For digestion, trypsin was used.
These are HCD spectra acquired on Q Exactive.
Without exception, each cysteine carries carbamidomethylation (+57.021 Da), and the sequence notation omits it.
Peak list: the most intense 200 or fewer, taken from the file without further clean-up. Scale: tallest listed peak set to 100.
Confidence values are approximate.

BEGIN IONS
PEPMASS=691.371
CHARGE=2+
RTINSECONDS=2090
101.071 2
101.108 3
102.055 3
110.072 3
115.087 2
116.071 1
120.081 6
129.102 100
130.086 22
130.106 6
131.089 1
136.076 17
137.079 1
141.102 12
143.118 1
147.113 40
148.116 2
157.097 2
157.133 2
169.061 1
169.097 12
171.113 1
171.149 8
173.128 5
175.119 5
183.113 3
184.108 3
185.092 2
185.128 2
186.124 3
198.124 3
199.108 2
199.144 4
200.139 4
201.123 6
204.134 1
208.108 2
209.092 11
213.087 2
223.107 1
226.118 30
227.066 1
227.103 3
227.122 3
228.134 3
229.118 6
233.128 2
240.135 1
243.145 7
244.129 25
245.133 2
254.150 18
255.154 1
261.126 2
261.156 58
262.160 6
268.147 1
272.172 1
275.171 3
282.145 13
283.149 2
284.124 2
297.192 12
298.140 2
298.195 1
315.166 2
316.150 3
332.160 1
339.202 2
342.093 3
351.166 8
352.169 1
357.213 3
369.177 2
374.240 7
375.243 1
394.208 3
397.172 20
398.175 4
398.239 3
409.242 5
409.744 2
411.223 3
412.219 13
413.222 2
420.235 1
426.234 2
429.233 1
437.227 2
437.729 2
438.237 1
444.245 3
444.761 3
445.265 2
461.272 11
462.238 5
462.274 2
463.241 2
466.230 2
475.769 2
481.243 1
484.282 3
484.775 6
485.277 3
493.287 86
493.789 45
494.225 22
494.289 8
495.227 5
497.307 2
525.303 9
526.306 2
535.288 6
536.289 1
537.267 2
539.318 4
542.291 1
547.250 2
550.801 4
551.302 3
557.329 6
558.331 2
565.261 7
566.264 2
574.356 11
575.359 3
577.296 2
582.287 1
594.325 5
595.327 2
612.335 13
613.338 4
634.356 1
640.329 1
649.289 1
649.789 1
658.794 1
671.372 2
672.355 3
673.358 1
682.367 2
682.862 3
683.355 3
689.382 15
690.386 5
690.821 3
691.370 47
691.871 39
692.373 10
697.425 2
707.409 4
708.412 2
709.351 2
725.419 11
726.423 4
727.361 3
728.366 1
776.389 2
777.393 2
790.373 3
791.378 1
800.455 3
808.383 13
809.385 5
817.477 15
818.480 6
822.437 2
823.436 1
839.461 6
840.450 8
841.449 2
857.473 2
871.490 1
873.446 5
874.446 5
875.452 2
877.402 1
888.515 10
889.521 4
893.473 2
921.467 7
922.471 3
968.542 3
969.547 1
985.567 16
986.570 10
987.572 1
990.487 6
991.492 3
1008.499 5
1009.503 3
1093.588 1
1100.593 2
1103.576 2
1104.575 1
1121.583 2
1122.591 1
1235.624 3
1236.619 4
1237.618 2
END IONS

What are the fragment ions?
ion	m/z
y1-18	129.102
y9^2+	493.287
y2	261.156
prec^2+	691.370
y9^2+ 13C	493.789
y1	147.113
prec^2+ 13C	691.871
y2-17	244.129
b5	494.225
y1-17	130.086
b4	397.172
a3	254.150
y9	985.567
y7	817.477
y6	689.382
int DPAK	412.219
b3	282.145
b8	808.383
int PAKDLS	612.335
int PA	169.097
int PA-28	141.102
int PAK	297.192
y5	574.356
y4	461.272
y8	888.515
prec^2+ 13C2	692.373
y9 13C	986.570
int PAKDL	525.303
y9^2+ 13C2	494.289
y2-18	243.145
y3	374.240
b9	921.467
b6	565.261
b10-18	990.487
y9-17^2+	484.775
int LS	201.123
y1-18 13C	130.106
int ID	229.118
y5-17	557.329
y2 13C	262.160
y7 13C	818.480
y6 13C	690.386
b10	1008.499
y7^2+	409.242
int LS-28	173.128
b8 13C	809.385
b5 13C	495.227
y10^2+	550.801
int AK	200.139
b4 13C	398.175
int PAKDLS 13C	613.338
b12 13C	1236.619
y8 13C	889.521
y9-18^2+	484.282
y3-17	357.213
prec-17^2+	682.862
b10-18 13C	991.492
y10^2+ 13C	551.302
y5 13C	575.359
b10 13C	1009.503
imm. K	101.108
b8-18	790.373
y4-17	444.245
b9 13C	922.471
int DLS	316.150
y9-17	968.542
b12	1235.624
int LS-18	183.113
int IN	228.134
y6-17	672.355
y9-17^2+ 13C	485.277
y8^2+	444.761
y7-17	800.455
int DP-28	185.092
int AKD	315.166
y4 13C	462.274
a4	369.177
int DP	213.087
int DPA	284.124
int PAKDL 13C	526.306
a5	466.230
y6-18	671.372
int DLS-18	298.140
a9	893.473
y10	1100.593
int DPAK 13C	413.222
b11-18	1103.576
y1 13C	148.116
y2-17 13C	245.133
b12 13C2	1237.618
y5-17 13C	558.331
y7^2+ 13C	409.744
b3 13C	283.149
b6-18	547.250
b6 13C	566.264
b11	1121.583
y8^2+ 13C	445.265
a6	537.267
prec-18^2+	682.367
imm. Q	101.071
y9 13C2	987.572
b11 13C	1122.591
b2	169.061
int GI-28	143.118
a11	1093.588
a3 13C	255.154
y1-17 13C	131.089
int DLSI	429.233
int GI	171.113
y6-17 13C	673.358
y9-17 13C	969.547
int PAK 13C	298.195
b8-18 13C	791.378
y3 13C	375.243
b11-18 13C	1104.575
y10-17^2+	542.291
y8-17	871.490

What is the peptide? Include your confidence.
[-17.0265]-QGIDPAKDLSINK, very strong

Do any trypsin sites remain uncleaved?
Cleavage did not occur after K7; the total is 1.

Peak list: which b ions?
b2, b3, b4, b5, b6, b8, b9, b10, b11 and b12.

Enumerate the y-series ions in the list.
y1, y2, y3, y4, y5, y6, y7, y8, y9 and y10.

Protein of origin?
Phenylacetate--CoA ligase (Cthe_2792, A3DJ62, Acetivibrio thermocellus), residues 203 to 215.